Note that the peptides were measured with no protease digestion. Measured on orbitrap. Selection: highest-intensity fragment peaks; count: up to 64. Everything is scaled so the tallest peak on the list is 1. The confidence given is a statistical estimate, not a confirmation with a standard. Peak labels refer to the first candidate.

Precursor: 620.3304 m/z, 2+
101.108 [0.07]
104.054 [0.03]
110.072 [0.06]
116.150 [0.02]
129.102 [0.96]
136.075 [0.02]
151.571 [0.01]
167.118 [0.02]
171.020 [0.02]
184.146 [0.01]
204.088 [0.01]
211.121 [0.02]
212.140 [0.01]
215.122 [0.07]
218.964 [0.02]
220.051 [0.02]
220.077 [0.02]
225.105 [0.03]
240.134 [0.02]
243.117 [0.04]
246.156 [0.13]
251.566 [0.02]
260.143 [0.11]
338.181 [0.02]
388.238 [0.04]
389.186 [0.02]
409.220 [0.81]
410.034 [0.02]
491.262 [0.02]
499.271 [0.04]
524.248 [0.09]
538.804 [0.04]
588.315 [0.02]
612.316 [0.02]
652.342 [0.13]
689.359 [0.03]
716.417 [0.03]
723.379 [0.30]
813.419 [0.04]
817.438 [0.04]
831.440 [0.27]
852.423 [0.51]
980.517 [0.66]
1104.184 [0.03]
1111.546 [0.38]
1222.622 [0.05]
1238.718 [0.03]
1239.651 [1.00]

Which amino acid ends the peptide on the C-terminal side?
That is tyrosine (Y).

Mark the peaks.
| m/z | ion |
|---|---|
| 338.18 | y2+ +RY |
| 409.22 | y3+ +A |
| 524.25 | y4+ +D |
| 652.34 | y5+ +K |
| 723.38 | y6+ +A |
| 852.42 | y7+ +E |
| 980.52 | y8+ +K |
| 260.14 | b2+ +KM |
| 388.24 | b3+ +K |
| 588.32 | b5+ +EA |
| 716.42 | b6+ +K |
| 831.44 | b7+ +D |
| 243.12 | b2-NH3+ |
| 499.27 | b4-H2O+ |
| 101.11 | a1+ |
| 1239.65 | p+ |
| 389.19 | int. MKE |
| 104.05 | imm(M) |
| 136.08 | imm(Y) |

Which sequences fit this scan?
KMKEAKDARY (0.99)

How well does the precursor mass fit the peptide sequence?
With a calculated m/z of 620.3293, the error comes to +1.7 ppm.

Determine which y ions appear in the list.
y2, y3, y4, y5, y6, y7 and y8.